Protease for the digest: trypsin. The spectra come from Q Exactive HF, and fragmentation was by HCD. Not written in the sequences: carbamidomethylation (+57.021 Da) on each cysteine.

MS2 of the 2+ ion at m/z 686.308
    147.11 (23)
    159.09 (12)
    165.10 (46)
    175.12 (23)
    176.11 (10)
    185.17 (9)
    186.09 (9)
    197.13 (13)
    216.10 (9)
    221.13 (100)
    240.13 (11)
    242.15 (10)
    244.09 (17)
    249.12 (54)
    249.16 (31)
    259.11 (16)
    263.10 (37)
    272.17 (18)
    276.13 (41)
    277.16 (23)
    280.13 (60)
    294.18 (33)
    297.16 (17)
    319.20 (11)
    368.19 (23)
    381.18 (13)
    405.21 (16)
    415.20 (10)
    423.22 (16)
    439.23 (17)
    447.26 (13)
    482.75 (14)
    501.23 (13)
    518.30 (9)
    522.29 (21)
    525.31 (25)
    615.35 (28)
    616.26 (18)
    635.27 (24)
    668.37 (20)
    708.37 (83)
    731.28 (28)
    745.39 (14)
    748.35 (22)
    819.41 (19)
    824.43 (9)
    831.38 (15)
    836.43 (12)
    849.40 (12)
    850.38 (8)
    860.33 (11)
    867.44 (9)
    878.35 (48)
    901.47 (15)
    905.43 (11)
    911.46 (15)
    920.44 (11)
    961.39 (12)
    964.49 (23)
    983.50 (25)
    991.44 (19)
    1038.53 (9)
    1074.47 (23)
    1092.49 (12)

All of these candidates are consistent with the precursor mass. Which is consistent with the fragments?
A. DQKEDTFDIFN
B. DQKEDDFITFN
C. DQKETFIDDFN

B

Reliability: 0.99
Explained peaks:
280.13 y2
381.18 y3
244.09 b2
501.23 b4
616.26 b5
731.28 b6
878.35 b7
991.44 b8
1092.49 b9
263.10 y2-17
1074.47 b9-18
216.10 a2